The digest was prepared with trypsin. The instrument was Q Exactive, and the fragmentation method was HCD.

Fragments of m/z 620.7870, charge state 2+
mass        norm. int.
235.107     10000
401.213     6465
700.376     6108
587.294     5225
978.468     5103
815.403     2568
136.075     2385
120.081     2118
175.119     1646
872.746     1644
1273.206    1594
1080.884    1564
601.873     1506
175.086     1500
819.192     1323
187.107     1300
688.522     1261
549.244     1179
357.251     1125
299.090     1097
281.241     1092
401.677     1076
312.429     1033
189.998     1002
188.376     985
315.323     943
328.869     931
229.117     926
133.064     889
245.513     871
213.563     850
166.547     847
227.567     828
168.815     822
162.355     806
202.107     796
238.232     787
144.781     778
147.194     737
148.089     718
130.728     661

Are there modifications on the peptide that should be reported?
Modifications to report: none.

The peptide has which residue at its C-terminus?
R, that is, arginine.

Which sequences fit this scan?
DFYDLWPER [confident]

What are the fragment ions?
imm(F) = 120.081 | imm(Y) = 136.075 | y1 = 175.119 | int. DL = 229.117 | a2 = 235.107 | y3 = 401.213 | y4 = 587.294 | y5 = 700.376 | y6 = 815.403 | y7 = 978.468

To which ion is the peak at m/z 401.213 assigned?
For m/z 401.213, the assignment is y3: the last 3 residues (PER), charge 1+.